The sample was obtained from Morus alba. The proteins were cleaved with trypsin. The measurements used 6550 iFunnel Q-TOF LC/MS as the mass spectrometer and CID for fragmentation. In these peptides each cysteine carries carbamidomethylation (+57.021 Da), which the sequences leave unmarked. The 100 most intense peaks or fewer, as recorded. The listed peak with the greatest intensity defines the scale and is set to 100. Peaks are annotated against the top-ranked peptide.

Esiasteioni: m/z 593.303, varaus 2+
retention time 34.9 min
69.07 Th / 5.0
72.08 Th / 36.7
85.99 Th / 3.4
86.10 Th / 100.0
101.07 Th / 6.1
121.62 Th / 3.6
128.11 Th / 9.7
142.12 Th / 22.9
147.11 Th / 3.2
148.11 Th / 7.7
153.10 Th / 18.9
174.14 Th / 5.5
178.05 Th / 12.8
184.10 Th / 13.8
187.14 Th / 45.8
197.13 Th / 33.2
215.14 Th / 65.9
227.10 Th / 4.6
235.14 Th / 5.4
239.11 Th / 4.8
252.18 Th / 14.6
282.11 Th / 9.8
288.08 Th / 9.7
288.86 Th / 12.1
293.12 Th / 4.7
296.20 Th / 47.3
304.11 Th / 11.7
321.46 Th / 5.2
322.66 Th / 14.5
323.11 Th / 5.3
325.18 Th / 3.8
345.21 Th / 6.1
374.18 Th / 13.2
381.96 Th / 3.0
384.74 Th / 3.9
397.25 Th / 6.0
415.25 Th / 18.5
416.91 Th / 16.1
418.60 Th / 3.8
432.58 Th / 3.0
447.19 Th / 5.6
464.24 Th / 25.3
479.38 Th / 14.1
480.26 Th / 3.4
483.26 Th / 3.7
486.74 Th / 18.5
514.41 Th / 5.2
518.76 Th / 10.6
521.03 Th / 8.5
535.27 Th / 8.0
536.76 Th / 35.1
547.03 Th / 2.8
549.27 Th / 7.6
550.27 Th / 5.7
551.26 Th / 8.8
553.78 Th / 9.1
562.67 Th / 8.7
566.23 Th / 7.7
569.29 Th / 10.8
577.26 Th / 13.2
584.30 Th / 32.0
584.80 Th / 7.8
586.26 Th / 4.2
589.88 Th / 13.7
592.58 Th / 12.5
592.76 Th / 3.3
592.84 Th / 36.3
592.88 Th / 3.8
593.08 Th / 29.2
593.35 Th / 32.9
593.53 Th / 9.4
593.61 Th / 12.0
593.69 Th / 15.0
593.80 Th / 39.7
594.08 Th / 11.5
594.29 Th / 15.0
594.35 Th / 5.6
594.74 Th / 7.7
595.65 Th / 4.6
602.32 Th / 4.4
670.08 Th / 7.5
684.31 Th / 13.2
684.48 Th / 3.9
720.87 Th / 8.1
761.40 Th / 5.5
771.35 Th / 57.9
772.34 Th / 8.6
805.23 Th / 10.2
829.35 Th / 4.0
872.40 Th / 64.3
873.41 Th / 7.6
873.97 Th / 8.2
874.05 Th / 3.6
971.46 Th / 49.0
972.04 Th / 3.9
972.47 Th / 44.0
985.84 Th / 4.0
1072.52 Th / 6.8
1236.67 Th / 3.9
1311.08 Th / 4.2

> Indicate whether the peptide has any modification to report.
The answer is no.

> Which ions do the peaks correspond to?
147.11: y1
569.29: y5
684.31: y6
771.35: y7
872.40: y8
971.46: y9
1072.52: y10
536.76: y10++
215.14: b2
415.25: b4
464.24: y4-H2O
197.13: b2-H2O
296.20: b3-H2O
187.14: a2
584.30: prec-H2O++
72.08: V immonium
86.10: L/I immonium
584.80: prec-H2O++ M+1
972.47: y9 M+1

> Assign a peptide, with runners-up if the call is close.
ITVTSDSTFSK
Estimated confidence: 0.99

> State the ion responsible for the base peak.
At m/z 86.10 the ion is L/I immonium, which denotes the immonium ion of leucine or isoleucine.

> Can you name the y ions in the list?
y1, y5, y6, y7, y8, y9 and y10.

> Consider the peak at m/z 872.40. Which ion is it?
Ion y8 is the peak at m/z 872.40: the last 8 residues (TSDSTFSK), charge 1+.